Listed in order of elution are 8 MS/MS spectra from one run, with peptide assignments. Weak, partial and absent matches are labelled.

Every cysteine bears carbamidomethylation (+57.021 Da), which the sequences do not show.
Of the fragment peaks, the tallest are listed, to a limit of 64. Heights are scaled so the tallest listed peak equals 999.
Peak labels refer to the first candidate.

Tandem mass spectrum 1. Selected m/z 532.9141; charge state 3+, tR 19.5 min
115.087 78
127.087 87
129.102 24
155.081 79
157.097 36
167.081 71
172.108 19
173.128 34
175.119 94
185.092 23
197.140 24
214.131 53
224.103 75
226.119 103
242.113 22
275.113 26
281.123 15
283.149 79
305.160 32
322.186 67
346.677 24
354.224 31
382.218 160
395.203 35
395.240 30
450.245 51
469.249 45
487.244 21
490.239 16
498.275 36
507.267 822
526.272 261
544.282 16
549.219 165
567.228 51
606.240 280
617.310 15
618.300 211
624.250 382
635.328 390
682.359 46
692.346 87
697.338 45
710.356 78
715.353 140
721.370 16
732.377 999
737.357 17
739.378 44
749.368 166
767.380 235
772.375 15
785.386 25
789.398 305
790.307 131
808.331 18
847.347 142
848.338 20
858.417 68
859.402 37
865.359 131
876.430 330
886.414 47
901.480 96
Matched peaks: 127.087 internal GP-CO; 155.081 internal GP; 157.097 internal PS-CO; 167.081 internal PS-H2O; 175.119 y1; 185.092 internal PS; 214.131 b2; 224.103 internal SGP-H2O; 226.119 internal PQ; 242.113 internal SGP; 275.113 b5-H2O(2+); 283.149 b3-H3PO4; 305.160 y2-NH3; 322.186 y2; 382.218 b4-H3PO4; 395.203 y7(2+); 450.245 y3; 469.249 b5-H3PO4; 487.244 y9(2+); 490.239 y4-NH3; 507.267 y4; 526.272 b6-H3PO4; 549.219 b5-H2O; 567.228 b5; 606.240 b6-H2O; 618.300 y5-NH3; 624.250 b6; 635.328 y5; 710.356 b8-H3PO4; 715.353 y6-NH3; 732.377 y6; 767.380 b9-H3PO4; 772.375 y7-NH3; 789.398 y7; 808.331 b8; 847.347 b9-H2O; 848.338 b9-NH3; 858.417 y8-H2O; 859.402 y8-NH3; 865.359 b9; 876.430 y8
Sequence: RGS(+79.97)VSGPSGPQGQFR (prob. 98%)
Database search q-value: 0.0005; From protein: Spindle assembly checkpoint component MAD1 (SMACR_01182, A0A8S8ZX44); Location: 19-33; Taxon: Sordaria macrospora

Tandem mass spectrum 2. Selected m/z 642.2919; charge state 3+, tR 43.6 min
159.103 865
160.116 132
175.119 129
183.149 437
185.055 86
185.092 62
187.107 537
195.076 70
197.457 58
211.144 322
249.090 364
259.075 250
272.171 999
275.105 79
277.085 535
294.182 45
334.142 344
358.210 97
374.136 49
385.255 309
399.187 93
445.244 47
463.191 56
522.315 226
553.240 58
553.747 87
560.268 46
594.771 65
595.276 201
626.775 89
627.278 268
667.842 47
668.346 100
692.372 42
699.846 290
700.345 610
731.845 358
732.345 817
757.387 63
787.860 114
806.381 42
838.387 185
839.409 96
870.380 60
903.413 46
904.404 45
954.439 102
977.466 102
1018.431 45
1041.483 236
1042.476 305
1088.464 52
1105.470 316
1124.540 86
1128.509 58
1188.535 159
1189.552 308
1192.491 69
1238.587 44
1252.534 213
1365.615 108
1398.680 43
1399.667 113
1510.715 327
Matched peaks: 175.119 y1; 187.107 b2; 272.171 y2; 334.142 b3; 358.210 internal PLF; 374.136 internal M(+15.99)EP; 385.255 y3; 399.187 b4-CH4SO; 445.244 internal PLFS; 463.191 b4; 522.315 y4; 553.240 y9(2+); 560.268 internal PLFSD; 626.775 y10(2+); 731.845 y12(2+); 787.860 y13-NH3(2+); 903.413 y7; 1018.431 y8; 1088.464 y9-NH3; 1105.470 y9; 1252.534 y10; 1365.615 y11
Sequence: SVM(+15.99)EPLFSDMSM(+31.99)HLPR (prob. 45%); else SVM(+15.99)EPLFSDM(+31.99)SMHLPR (prob. 40%)
From protein: Exportin-T (SMACR_02296, A0A8S8ZLK7); Location: 664-679; Taxon: Sordaria macrospora

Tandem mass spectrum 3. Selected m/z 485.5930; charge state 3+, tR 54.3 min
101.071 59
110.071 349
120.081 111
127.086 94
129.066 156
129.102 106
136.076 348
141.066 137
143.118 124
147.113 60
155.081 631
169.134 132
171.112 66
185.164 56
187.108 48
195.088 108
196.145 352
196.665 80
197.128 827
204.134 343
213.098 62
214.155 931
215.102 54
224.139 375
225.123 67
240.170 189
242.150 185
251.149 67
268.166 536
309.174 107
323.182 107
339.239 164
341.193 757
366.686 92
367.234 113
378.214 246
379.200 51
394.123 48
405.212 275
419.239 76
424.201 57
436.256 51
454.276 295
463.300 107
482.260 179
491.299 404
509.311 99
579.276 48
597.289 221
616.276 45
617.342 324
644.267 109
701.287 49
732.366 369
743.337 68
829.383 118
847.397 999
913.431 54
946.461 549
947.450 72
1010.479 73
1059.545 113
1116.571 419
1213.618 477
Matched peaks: 101.071 a1; 110.071 imm(H); 127.086 internal PG-CO; 129.102 y1-H2O; 136.076 imm(Y); 143.118 internal GL-CO; 147.113 y1; 155.081 internal PG; 171.112 internal GL; 187.108 y2-NH3; 195.088 internal HG; 204.134 y2; 214.155 a2; 215.102 internal VD; 224.139 b2-H2O; 225.123 b2-NH3; 242.150 b2; 251.149 internal LH; 268.166 internal LPG; 309.174 y5(2+); 323.182 y3-H2O; 341.193 y3; 366.686 y6(2+); 367.234 internal PGLV; 378.214 b4-H2O; 379.200 b4-NH3; 394.123 internal DDY; 405.212 y11(3+); 424.201 y7(2+); 454.276 y4; 482.260 internal PGLVD; 491.299 b5-H2O; 509.311 b5; 597.289 internal PGLVDD; 617.342 y5; 732.366 y6; 829.383 y7-H2O; 847.397 y7; 946.461 y8; 1059.545 y9; 1116.571 y10; 1213.618 y11
Sequence: QLPGLVDDYLHGK (prob. 99%)
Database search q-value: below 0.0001; From protein: S-(hydroxymethyl)glutathione dehydrogenase (SMACR_06557, A0A8S8ZYN4); Location: 332-344; Taxon: Sordaria macrospora

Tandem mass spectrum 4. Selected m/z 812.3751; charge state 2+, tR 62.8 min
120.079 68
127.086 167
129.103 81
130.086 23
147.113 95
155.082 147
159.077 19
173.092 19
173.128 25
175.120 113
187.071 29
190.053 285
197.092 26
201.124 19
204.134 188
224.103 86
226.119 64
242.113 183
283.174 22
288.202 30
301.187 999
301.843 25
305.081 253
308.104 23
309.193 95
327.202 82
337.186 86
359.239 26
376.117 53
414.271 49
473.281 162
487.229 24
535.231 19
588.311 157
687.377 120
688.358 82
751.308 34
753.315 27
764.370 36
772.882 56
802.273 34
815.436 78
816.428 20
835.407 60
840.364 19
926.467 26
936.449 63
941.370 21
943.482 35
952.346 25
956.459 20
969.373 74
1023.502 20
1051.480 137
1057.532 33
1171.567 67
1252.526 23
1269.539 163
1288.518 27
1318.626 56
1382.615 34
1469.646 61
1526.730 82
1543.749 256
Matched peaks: 120.079 imm(F); 127.086 a2; 129.103 y1-H2O; 130.086 y1-NH3; 147.113 y1; 155.082 b2; 173.128 internal SI-CO; 201.124 internal SI; 204.134 y2; 224.103 b3-H2O; 242.113 b3; 283.174 y3-H2O; 301.187 y3; 308.104 internal FC; 337.186 b4-H2O; 414.271 y4; 535.231 internal FCNI; 688.358 y6; 835.407 y7; 936.449 y8; 1051.480 y9; 1252.526 y10-NH3; 1269.539 y10; 1382.615 y11; 1469.646 y12
Sequence: GPSIW(+31.99)DTFCNIPGK (prob. 90%)
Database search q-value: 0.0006; From protein: beta-glucosidase (SMACR_02293, A0A8S8ZHS7); Location: 28-41; Taxon: Sordaria macrospora

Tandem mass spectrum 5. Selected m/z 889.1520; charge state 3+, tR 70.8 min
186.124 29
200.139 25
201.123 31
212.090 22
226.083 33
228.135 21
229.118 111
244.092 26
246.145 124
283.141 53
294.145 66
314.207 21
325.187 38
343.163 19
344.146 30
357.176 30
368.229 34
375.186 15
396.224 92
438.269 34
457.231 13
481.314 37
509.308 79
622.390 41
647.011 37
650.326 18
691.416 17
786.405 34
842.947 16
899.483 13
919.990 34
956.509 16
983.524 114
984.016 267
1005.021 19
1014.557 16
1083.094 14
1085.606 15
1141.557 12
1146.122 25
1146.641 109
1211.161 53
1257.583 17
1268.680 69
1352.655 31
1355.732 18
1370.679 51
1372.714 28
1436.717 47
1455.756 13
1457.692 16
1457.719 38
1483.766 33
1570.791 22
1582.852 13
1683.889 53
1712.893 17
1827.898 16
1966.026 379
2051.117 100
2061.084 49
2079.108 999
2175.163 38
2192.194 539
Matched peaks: 201.123 internal LS; 226.083 internal EN-H2O; 228.135 y2-H2O; 229.118 y2-NH3; 244.092 internal EN; 246.145 y2; 283.141 b3; 314.207 internal ILS; 325.187 internal PNL; 343.163 internal VEN; 357.176 y3-H2O; 368.229 a4; 375.186 y3; 396.224 b4; 438.269 internal PNLI; 457.231 y4-NH3; 481.314 a5; 509.308 b5; 622.390 b6; 691.416 b7-H2O; 983.524 b20(2+); 1014.557 b10; 1085.606 b11; 1146.122 b23(2+); 1355.732 b14; 1966.026 b20; 2051.117 a21; 2061.084 b21-H2O; 2079.108 b21; 2175.163 b22-NH3; 2192.194 b22
Sequence: APNLILSPHAAGGRPQGAEQLIVENL (prob. 90%)
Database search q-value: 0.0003; From protein: D-isomer specific 2-hydroxyacid dehydrogenase NAD-binding domain-containing protein (SMACR_09303, A0A8S8ZUD4); Location: 304-329; Taxon: Sordaria macrospora

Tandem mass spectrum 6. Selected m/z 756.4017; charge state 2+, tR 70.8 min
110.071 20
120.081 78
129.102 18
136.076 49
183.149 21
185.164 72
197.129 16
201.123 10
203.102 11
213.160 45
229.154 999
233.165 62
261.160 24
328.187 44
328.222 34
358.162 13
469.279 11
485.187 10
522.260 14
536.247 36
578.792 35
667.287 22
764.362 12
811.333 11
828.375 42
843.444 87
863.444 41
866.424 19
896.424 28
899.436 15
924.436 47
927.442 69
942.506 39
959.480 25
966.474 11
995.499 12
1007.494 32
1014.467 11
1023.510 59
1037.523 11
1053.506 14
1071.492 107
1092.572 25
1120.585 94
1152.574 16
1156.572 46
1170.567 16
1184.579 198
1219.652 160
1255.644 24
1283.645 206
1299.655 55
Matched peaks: 110.071 imm(H); 120.081 imm(F); 185.164 internal IV-CO; 197.129 internal VP; 213.160 internal IV; 229.154 y2; 233.165 a2; 261.160 b2; 328.222 y3; 536.247 b10(2+); 828.375 b7; 863.444 b8-CH4SO; 927.442 b8; 1007.494 b10-CH4SO; 1014.467 b9; 1071.492 b10; 1120.585 b11-CH4SO; 1184.579 b11; 1219.652 b12-CH4SO; 1255.644 a12; 1283.645 b12
Sequence: IFGPEM(+15.99)HVSGIVPL (prob. 95%)
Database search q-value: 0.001; From protein: ATP citrate synthase (acl2, A0A8S8ZNP2); Location: 457-470; Taxon: Sordaria macrospora

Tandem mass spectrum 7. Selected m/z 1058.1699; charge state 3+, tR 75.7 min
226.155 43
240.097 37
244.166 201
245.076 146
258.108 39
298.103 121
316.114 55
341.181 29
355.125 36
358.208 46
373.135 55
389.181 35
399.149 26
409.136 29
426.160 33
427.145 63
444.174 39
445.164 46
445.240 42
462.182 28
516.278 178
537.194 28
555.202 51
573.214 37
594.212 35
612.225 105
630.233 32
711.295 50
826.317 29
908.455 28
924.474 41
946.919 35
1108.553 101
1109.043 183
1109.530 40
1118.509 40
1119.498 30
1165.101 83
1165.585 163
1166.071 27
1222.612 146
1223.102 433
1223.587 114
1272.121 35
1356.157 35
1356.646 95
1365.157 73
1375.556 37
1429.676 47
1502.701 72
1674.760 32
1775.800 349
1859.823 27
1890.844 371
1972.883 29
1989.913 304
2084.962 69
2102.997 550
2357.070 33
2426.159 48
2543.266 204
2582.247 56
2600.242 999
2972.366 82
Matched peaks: 226.155 y2-H2O; 240.097 internal EQ-H2O; 244.166 y2; 245.076 internal DE; 258.108 internal EQ; 298.103 b3-H2O; 316.114 b3; 341.181 y3-NH3; 355.125 internal DEQ-H2O; 358.208 y3; 373.135 internal DEQ; 389.181 y7-NH3(2+); 427.145 b4-H2O; 444.174 internal ADEQ; 445.164 b4; 445.240 y4; 516.278 y5; 555.202 b5-H2O; 573.214 b5; 612.225 b6-H2O; 630.233 b6; 711.295 b7-H2O; 826.317 b8-H2O; 1108.553 y21(2+); 1118.509 y11; 1165.101 y22(2+); 1165.585 b11-H2O; 1222.612 y23(2+); 1272.121 y24(2+); 1356.157 y26-NH3(2+); 1502.701 y14; 1674.760 y16; 1775.800 y17; 1890.844 y18; 1972.883 y19-NH3; 1989.913 y19; 2084.962 y20-H2O; 2102.997 y20; 2426.159 y23-H2O; 2543.266 y24; 2582.247 y25-H2O; 2600.242 y25; 2972.366 y28
Sequence: EADEQGVDLLLVDTGDRVEGN(-17.03)GLYDASNPK (prob. 65%)

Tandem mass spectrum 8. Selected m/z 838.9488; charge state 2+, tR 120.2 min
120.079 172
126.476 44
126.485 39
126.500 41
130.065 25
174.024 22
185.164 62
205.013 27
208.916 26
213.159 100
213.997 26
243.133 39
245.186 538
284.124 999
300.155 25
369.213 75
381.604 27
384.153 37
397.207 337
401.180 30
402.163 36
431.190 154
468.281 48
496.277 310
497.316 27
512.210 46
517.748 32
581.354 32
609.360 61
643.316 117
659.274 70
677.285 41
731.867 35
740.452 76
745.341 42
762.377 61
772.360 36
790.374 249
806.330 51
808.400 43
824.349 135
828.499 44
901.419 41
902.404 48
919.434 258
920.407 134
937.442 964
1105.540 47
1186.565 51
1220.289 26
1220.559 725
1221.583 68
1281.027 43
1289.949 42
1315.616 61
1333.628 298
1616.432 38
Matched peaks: 120.079 imm(F); 185.164 internal LV-CO; 213.159 internal LV; 243.133 b2; 245.186 y2; 284.124 internal PAD; 300.155 b3; 397.207 internal PADL; 401.180 internal GSQQ; 402.163 internal EGSQ; 431.190 internal FPAD; 496.277 internal PADLV; 609.360 internal PADLVL; 740.452 y7; 762.377 a7; 772.360 b7-H2O; 790.374 b7; 919.434 b8-H2O; 920.407 b8-NH3; 937.442 b8; 1105.540 b10; 1220.559 b11; 1315.616 b12-H2O; 1333.628 b12
Sequence: IEGSQQFFPADLVLL (prob. 99%)
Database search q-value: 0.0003; From protein: Glutamate synthase [NADH] (SMACR_02431, A0A8S8ZNE8); Location: 2006-2020; Taxon: Sordaria macrospora

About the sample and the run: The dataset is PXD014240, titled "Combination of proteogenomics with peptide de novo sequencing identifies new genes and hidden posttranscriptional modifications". Sample origin: Sordaria macrospora. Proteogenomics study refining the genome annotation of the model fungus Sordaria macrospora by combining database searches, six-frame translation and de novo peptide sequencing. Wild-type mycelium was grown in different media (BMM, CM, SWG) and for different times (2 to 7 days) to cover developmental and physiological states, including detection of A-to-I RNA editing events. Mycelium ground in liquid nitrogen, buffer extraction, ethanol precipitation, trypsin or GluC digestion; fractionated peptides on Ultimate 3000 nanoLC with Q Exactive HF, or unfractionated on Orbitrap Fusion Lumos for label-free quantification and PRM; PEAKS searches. Recorded for this sample: strain: R19027 (wild type); genotype: wild type; genome: PRJNA391581; material: mycelium; time: 7 days; medium: BMM liquid medium; method: trypsin digestion, pH 8. Protein cleavage by trypsin.